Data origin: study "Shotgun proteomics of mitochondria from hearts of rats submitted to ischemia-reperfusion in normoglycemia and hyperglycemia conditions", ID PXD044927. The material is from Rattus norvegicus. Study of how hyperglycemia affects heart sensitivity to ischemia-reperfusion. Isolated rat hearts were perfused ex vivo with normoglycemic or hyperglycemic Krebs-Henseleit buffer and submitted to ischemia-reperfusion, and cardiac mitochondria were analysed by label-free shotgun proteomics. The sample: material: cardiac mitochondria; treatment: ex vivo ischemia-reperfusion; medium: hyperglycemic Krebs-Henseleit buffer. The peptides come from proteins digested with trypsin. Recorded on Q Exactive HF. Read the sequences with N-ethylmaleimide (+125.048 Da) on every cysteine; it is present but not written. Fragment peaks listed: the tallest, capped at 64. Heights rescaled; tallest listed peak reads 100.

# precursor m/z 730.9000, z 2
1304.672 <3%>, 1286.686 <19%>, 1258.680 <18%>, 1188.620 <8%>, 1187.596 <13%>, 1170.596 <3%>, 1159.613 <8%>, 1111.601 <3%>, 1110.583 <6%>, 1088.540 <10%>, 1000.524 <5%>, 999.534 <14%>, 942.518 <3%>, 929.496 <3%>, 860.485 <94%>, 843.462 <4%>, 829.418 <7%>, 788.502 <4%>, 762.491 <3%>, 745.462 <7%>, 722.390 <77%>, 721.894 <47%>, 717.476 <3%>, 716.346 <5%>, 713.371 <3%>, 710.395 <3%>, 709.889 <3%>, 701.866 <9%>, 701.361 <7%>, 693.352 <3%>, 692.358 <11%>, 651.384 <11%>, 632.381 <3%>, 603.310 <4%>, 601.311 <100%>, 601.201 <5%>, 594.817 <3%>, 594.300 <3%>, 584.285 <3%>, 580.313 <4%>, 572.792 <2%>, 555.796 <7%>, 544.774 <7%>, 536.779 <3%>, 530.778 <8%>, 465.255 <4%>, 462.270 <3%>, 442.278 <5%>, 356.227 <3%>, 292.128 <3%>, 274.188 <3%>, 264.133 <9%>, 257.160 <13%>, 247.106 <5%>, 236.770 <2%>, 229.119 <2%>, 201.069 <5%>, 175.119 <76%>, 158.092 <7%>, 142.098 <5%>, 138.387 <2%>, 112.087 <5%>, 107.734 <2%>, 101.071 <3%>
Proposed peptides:
- QYK(+42.05)GIIDCVVR [very likely]
PTMs: trimethylation on K3
Elemental formula: C66H109N17O18S
Calculated mass: 1459.7857 Da
Matched intensity: 79%
Order not fixed by the main ion series: Q1-Y2
Peak assignments:
1304.672 <3%> ?, 1286.686 <19%> b10, 1258.680 <18%> a10, 1188.620 <8%> ?, 1187.596 <13%> b9, 1170.596 <3%> b9-17, 1159.613 <8%> a9, 1111.601 <3%> ?, 1110.583 <6%> ?, 1088.540 <10%> b8, 1000.524 <5%> ?, 999.534 <14%> y8, 942.518 <3%> y7, 929.496 <3%> ?, 860.485 <94%> b7, 843.462 <4%> b7-17, 829.418 <7%> y6, 788.502 <4%> ?, 762.491 <3%> ?, 745.462 <7%> b6, 722.390 <77%> precursor-17(2+), 721.894 <47%> precursor-18(2+), 717.476 <3%> ?, 716.346 <5%> y5, 713.371 <3%> ?, 710.395 <3%> ?, 709.889 <3%> ?, 701.866 <9%> ?, 701.361 <7%> ?, 693.352 <3%> ?, 692.358 <11%> ?, 651.384 <11%> ?, 632.381 <3%> b5, 603.310 <4%> ?, 601.311 <100%> y4, 601.201 <5%> ?, 594.817 <3%> ?, 594.300 <3%> b9(2+), 584.285 <3%> y4-17, 580.313 <4%> ?, 572.792 <2%> ?, 555.796 <7%> ?, 544.774 <7%> b8(2+), 536.779 <3%> ?, 530.778 <8%> ?, 465.255 <4%> ?, 462.270 <3%> b3, 442.278 <5%> ?, 356.227 <3%> y3-17, 292.128 <3%> b2, 274.188 <3%> y2, 264.133 <9%> a2, 257.160 <13%> y2-17, 247.106 <5%> ?, 236.770 <2%> ?, 229.119 <2%> internal ID, 201.069 <5%> ?, 175.119 <76%> y1, 158.092 <7%> y1-17, 142.098 <5%> ?, 138.387 <2%> ?, 112.087 <5%> Imm-R-17, 107.734 <2%> ?, 101.071 <3%> a1